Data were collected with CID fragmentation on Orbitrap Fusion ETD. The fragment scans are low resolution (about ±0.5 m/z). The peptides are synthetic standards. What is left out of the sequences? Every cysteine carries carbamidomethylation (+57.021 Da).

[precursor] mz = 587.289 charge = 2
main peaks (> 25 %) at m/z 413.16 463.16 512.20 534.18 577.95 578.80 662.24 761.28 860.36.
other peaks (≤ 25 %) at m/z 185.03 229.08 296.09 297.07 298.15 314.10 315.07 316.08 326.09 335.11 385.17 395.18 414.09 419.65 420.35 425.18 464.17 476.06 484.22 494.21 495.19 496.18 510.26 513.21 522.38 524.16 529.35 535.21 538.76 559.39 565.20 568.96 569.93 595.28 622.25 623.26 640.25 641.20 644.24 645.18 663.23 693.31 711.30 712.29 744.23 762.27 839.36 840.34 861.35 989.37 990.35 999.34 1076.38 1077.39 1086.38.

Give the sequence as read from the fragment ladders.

Precursor (2+) at m/z 587.289: neutral mass 1172.563 Da.

For the y series, read from the C-terminus and start from water plus a proton (19.018):
y2 335.11: +316.09 = a gap that may be C(+57.02) + R (this step gives no order)
y3 463.16: +128.05 = K/Q
y4 534.18: +71.02 = A
y5 662.24: +128.06 = K/Q
y6 761.28: +99.04 = V
y7 860.36: +99.08 = V
y8 989.37: +129.01 = E
y9 1076.38: +87.01 = S
The whole peptide (MH+) lies 97.19 above the last y ion, matching P

The b ions, taken from the N-terminus, build up from a proton (1.007):
b2 185.03: +184.02 = a gap that may be A + L/I, or P + S (this step gives no order)
b3 314.10: +129.07 = E
b4 413.16: +99.06 = V
b5 512.20: +99.04 = V
b6 640.25: +128.05 = K/Q
b7 711.30: +71.05 = A
b8 839.36: +128.06 = K/Q
b9 999.34: +159.98 = C(+57.02)
Subtract the last b ion from the whole peptide (MH+, less water): 156.22 = R

We match the spectrum to PSEVVQAQCR, calculated mass 1172.561 Da. Telling K from Q takes more than these masses.

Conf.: 99%
Assigned peaks:
- y6, 761.28
- y5, 662.24
- parent-H2O++, 577.95
- y4, 534.18
- b4, 413.16
- y7, 860.36
- b5, 512.20
- y3, 463.16
- y8, 989.37
- b3, 314.10
- y6 isotope, 762.27
- y5 isotope, 663.23
- b6, 640.25
- b3-H2O, 296.09
- a4, 385.17
- y2, 335.11
- y9, 1076.38
- b7, 711.30
- a5, 484.22
- b5-H2O, 494.21
- b8, 839.36
- y7 isotope, 861.35
- y4 isotope, 535.21
- y5-NH3, 645.18
- y8 isotope, 990.35
- b2, 185.03
- b4 isotope, 414.09
- b6-H2O, 622.25
- b4-H2O, 395.18
- b5 isotope, 513.21
- b9, 999.34
- y9 isotope, 1077.39
- b6 isotope, 641.20
- y3 isotope, 464.17
- y5-H2O, 644.24
- b7-H2O, 693.31
- b7 isotope, 712.29
- y9++, 538.76
- b8 isotope, 840.34